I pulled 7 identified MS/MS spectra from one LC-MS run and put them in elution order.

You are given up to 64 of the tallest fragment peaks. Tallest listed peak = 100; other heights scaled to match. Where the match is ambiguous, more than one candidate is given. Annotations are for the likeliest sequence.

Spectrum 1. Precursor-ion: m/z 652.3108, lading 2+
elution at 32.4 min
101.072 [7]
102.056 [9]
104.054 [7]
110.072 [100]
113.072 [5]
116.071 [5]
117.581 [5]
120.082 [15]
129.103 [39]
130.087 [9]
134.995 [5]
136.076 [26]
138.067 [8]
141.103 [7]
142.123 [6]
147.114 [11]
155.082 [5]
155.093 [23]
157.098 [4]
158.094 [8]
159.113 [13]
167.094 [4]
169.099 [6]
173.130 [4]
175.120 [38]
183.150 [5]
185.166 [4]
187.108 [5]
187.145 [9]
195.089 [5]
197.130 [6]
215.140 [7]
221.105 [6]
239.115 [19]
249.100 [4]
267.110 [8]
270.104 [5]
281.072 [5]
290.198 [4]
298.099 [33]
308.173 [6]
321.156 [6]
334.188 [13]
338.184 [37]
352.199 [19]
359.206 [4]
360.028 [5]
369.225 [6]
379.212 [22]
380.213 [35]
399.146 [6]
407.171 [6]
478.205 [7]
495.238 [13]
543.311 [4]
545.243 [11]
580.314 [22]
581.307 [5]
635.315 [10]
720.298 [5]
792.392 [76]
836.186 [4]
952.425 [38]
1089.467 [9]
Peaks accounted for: immonium H 110.072 | y6 792.392 | y1 175.120 | y7 952.425 | y2 338.184 | int. HC[+57.0215] 298.099 | immonium Y 136.076 | y4 580.314 | b3 352.199 | int. TH 239.115 | b3-H2O 334.188 | y8^2+ 545.243 | a2 187.145 | immonium E 102.056 | y1-NH3 158.094 | b2 215.140 | int. THC[+57.0215] 399.146 | y2-NH3 321.156 | b2-H2O 197.130 | int. TH-H2O 221.105 | int. HC[+57.0215]-CO 270.104
Hits:
* ITHC[+57.0215]PDLEYR (99%)

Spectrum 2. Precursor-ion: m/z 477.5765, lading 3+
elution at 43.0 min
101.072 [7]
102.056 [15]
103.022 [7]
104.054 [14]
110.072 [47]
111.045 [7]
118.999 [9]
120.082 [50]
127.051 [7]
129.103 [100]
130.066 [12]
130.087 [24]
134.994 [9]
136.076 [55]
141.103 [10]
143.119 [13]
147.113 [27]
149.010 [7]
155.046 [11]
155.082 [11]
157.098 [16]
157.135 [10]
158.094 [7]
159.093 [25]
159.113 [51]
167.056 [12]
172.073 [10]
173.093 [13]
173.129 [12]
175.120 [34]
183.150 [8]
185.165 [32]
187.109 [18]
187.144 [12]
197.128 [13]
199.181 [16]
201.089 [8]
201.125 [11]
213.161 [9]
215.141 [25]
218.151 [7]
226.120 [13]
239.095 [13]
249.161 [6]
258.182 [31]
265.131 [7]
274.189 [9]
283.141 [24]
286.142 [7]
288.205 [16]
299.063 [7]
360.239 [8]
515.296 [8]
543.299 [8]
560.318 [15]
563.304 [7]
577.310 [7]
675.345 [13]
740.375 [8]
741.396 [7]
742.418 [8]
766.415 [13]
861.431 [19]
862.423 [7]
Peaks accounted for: y1 175.120 | immonium W 159.093 | y7 861.431 | immonium E 102.056 | y5 560.318 | y6 675.345 | b2-NH3 155.046 | b2 172.073 | y3 360.239 | y5-NH3 543.299 | y1-NH3 158.094
Hits:
* GNGVEIWDAEGKR (90%)

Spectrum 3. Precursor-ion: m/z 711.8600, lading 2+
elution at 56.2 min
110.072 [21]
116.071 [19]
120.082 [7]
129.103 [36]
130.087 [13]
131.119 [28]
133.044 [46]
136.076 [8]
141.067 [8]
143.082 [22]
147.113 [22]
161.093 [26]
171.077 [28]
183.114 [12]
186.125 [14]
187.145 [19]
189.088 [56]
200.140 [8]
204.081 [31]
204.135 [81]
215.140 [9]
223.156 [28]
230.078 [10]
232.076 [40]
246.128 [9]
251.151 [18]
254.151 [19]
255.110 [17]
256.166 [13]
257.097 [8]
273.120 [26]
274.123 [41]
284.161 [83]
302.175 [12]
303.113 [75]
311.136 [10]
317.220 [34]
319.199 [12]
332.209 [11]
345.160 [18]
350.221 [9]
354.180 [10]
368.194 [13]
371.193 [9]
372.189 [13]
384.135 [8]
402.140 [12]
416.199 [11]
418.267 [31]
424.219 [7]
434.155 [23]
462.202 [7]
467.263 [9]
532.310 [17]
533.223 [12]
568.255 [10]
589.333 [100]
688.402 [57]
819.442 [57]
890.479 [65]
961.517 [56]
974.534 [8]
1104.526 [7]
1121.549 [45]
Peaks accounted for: y6 589.333 | b3-H2O 284.161 | y2 204.135 | int. C[+57.0215]AA 303.113 | y9 890.479 | y7 688.402 | y8 819.442 | b2 189.088 | y10 961.517 | immonium C(cam) 133.044 | y11 1121.549 | int. IC[+57.0215] 274.123 | int. C[+57.0215]A 232.076 | y1-H2O 129.103 | y3 317.220 | int. C[+57.0215]A-CO 204.081 | y4 418.267 | b2-H2O 171.077 | a2 161.093 | int. GNT 273.120 | int. C[+57.0215]AAM 434.155 | int. AA 143.082 | y1 147.113 | int. TI-CO 187.145 | int. IC[+57.0215]A 345.160 | int. GNT-H2O 255.110 | y5 532.310 | y2-H2O 186.125 | y1-NH3 130.087 | int. VGNT 372.189 | b3 302.175 | int. IC[+57.0215]AA 416.199 | int. IC[+57.0215]-CO 246.128 | int. TI 215.140 | b4 462.202 | y11-NH3 1104.526
Hits:
* STIC[+57.0215]AAMVGNTIGK (99%)

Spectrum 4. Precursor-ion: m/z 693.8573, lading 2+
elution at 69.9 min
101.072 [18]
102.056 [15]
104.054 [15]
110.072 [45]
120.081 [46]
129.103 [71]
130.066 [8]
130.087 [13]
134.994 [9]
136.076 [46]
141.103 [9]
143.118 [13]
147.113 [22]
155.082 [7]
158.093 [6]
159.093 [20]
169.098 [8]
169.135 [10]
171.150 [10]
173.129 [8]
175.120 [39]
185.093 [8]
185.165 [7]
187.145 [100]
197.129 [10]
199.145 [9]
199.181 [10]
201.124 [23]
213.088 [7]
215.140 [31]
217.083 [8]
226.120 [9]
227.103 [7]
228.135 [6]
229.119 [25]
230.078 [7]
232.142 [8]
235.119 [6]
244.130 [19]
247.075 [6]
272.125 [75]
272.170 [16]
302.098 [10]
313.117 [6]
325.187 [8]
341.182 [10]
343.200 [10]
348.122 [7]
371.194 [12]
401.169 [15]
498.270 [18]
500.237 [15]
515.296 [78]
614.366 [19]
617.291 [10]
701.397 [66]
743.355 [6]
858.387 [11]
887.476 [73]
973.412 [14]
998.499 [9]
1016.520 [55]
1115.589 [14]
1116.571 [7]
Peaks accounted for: y5 515.296 | b3 272.125 | y8 887.476 | y7 701.397 | y9 1016.520 | y1 175.120 | immonium W 159.093 | a3 244.130 | y6 614.366 | y5-NH3 498.270 | immonium E 102.056 | b5 500.237 | y10 1115.589 | b4 371.194 | int. VPSG 341.182 | a4 343.200 | y1-NH3 158.093
Hits:
* GDVVEWSVPSGVR (99%)

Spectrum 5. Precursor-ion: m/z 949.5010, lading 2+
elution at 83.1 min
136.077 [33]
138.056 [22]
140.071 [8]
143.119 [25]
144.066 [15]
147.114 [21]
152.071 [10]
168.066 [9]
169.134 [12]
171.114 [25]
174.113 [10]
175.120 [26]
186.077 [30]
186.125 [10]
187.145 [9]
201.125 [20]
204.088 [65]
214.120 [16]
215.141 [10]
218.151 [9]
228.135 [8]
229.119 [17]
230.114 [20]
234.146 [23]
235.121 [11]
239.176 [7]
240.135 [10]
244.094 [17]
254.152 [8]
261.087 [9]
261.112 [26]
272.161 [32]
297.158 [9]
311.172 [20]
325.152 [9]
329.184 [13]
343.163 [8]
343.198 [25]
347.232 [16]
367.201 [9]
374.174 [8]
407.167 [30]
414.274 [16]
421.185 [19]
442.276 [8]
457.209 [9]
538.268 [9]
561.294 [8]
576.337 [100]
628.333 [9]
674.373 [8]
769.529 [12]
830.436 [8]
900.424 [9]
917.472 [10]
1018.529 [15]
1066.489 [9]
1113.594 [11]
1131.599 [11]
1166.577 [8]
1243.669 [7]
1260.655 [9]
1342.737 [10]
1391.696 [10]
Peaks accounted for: y1 147.114 | y2-NH3 201.125 | b2 244.094 | y12 1342.737 | y2 218.151 | b5-H2O 538.268 | b4 457.209 | b3-H2O 325.152 | b3 343.163 | y5 561.294 | y6 674.373 | y11 1243.669
Hits:
* ENVNVVLENNVLEVDAK (90%)

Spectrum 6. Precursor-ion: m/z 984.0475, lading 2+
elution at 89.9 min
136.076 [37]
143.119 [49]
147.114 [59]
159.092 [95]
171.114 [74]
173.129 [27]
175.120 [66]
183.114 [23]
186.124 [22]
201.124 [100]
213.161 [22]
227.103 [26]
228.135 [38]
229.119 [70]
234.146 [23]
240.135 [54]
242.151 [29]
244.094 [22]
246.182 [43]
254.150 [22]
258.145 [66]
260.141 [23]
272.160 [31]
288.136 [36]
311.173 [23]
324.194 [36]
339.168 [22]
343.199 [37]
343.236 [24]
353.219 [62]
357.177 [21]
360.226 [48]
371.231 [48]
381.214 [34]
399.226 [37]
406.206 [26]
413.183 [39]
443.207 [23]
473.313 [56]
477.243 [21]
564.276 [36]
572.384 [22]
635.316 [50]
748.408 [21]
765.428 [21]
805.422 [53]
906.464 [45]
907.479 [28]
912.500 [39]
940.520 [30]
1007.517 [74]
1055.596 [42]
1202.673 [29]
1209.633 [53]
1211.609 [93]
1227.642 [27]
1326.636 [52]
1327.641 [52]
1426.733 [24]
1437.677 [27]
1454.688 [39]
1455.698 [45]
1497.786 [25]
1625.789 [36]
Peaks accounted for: immonium W 159.092 | b2 171.114 | b3 258.145 | b4-H2O 353.219 | y1 147.114 | y4 473.313 | b3-H2O 240.135 | b12 1209.633 | a2 143.119 | b4 371.231 | y3 360.226 | y2 246.182 | y9 1055.596 | b9 912.500 | int. PEW 413.183 | y3-NH3 343.199 | int. ASI 272.160 | y10 1202.673 | y13 1497.786 | a4 343.236 | int. ASHF 443.207 | y5 572.384 | int. ASI-H2O 254.150 | b8 765.428
Hits:
* VASIVASHFAPEWVLNVK (98%)
Another precursor seems to contribute: EVIGLQDGFTTGLASAGSSR, 2+, precursor 983.50. Ions: y1 175.120 | b2 229.119 | b4 399.226 | y4 406.206 | y5 477.243 | y6 564.276 | y7 635.316 | y9 805.422 | y10 906.464 | y11 1007.517 | y13 1211.609 | y14 1326.636 | y15 1454.688

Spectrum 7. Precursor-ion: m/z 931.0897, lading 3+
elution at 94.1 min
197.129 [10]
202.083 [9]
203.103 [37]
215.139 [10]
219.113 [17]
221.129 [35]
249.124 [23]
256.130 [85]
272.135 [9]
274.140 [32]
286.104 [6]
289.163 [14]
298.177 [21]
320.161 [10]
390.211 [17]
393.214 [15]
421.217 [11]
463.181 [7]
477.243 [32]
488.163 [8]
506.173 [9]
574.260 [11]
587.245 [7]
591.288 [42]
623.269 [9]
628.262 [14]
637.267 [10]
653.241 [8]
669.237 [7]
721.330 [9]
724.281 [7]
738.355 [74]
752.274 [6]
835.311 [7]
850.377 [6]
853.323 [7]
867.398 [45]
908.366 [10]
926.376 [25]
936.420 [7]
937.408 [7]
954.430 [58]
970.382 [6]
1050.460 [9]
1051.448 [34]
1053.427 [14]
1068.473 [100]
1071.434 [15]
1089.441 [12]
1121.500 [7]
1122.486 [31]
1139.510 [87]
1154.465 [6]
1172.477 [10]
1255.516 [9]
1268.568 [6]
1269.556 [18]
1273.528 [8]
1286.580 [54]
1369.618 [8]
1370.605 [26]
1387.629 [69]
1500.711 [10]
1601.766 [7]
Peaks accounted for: y9 1068.473 | y10 1139.510 | b3-H2O 256.130 | y6 738.355 | y12 1387.629 | y8 954.430 | y11 1286.580 | y7 867.398 | y5 591.288 | b2 203.103 | int. TF-CO 221.129 | y9-NH3 1051.448 | y4 477.243 | b3 274.140 | y10-NH3 1122.486 | y12-NH3 1370.605 | b9 926.376 | int. TF 249.124 | y11-NH3 1269.556 | y3 390.211 | int. AF 219.113 | b10-H2O 1071.434 | y2 289.163 | b10 1089.441 | y5-NH3 574.260 | int. TI 215.139 | y13 1500.711 | int. TI-H2O 197.129 | b11-H2O 1172.477 | b9-H2O 908.366 | int. TAF 320.161 | y9-H2O 1050.460 | b6 623.269 | y6-NH3 721.330 | y2-NH3 272.135 | int. NS 202.083 | b12-H2O 1273.528 | y12-H2O 1369.618 | y8-NH3 937.408 | y8-H2O 936.420 | y10-H2O 1121.500 | y14 1601.766 | y7-NH3 850.377 | y11-H2O 1268.568
Hits:
* TTAFSDSTDYTTITFANSEFNSTNR (99%)

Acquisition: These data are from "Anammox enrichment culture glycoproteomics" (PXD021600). Species in the dataset: Candidatus Kuenenia stuttgartensis and Candidatus Brocadia sapporoensis. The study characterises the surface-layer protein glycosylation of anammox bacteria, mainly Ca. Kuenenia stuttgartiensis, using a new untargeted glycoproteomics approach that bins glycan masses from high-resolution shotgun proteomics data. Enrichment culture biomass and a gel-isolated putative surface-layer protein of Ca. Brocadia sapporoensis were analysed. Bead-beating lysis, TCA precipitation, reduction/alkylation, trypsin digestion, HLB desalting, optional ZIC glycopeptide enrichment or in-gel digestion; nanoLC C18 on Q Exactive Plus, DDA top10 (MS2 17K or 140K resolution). Sample conditions: material: enrichment culture biomass. Protein cleavage by trypsin. Note that fragmentation was by HCD.